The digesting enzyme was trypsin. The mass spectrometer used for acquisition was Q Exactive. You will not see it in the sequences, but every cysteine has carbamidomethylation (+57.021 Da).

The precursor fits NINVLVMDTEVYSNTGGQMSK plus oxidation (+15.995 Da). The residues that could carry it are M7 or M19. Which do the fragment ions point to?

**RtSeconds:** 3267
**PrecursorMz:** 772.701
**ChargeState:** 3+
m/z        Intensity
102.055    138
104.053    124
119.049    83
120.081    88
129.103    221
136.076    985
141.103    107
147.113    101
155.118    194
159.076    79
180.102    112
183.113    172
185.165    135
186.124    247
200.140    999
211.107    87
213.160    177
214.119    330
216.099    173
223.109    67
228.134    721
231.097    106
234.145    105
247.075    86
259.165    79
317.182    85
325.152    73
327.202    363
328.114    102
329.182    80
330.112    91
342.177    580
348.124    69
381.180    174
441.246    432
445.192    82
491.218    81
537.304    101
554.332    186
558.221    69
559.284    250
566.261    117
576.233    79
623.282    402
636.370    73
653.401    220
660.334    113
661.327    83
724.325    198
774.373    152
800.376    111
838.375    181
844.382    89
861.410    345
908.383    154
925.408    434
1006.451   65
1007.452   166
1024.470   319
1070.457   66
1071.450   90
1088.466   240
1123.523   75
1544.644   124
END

Result: site M19, NINVLVMDTEVYSNTGGQM(+15.99)SK. y6 at 623.282, y9 at 925.408 and y10 at 1088.466: consistent with M19, not with M7.

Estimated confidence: confident
Ion assignments:
  102.055 immonium E
  104.053 immonium M
  129.103 y1-H2O
  136.076 immonium Y
  147.113 y1
  159.076 internal-TG
  185.165 internal-VL-CO
  186.124 internal-NV-CO
  200.140 a2
  211.107 b2-NH3
  213.160 internal-VL
  214.119 internal-NV
  216.099 internal-NT
  228.134 b2
  231.097 internal-TE
  234.145 y2
  247.075 internal-MD
  317.182 y3-CH4SO
  325.152 b3-NH3
  327.202 internal-INV
  330.112 internal-MDT-H2O
  342.177 b3
  348.124 internal-MDT
  381.180 y3
  441.246 b4
  445.192 internal-DTEV
  537.304 b5-NH3
  554.332 b5
  559.284 y6-CH4SO
  566.261 y5
  623.282 y6
  636.370 b6-NH3
  653.401 b6
  660.334 y7-CH4SO
  724.325 y7
  774.373 y8-CH4SO
  838.375 y8
  861.410 y9-CH4SO
  908.383 y9-NH3
  925.408 y9
  1024.470 y10-CH4SO
  1070.457 y10-H2O
  1071.450 y10-NH3
  1088.466 y10